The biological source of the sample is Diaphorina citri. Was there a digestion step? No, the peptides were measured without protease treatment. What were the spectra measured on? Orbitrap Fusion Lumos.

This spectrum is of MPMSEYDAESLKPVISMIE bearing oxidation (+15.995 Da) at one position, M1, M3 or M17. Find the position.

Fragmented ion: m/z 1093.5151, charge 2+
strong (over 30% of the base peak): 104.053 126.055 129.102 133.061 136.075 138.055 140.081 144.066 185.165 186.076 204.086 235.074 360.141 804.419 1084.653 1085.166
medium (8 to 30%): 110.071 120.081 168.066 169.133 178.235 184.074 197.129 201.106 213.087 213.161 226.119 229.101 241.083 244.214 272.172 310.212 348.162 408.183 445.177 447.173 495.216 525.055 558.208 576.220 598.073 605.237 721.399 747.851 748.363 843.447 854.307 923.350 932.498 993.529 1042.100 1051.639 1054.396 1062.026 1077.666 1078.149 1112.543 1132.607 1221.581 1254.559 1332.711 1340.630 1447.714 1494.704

The site turns out to be M17: MPMSEYDAESLKPVISM[Oxidation]IE. Agreement with b3 at 360.141, b5 at 576.220 and y7 at 804.419 is found for M17 but not for M3. b3 at 360.141, b5 at 576.220 and y7 at 804.419 will fit M17 but will not fit M1.

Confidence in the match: confident, 99%
Fragment ions: 104.053 (immonium M); 136.075 (immonium Y); 201.106 (a2); 229.101 (b2); 310.212 (int. PVI); 348.162 (int. ISM[Oxidation]); 360.141 (b3); 408.183 (y3); 445.177 (int. PMSE); 447.173 (b4); 495.216 (y4); 558.208 (b5-H2O); 576.220 (b5); 804.419 (y7); 854.307 (b7); 932.498 (y8); 1054.396 (b9); 1132.607 (y10); 1332.711 (y12); 1447.714 (y13)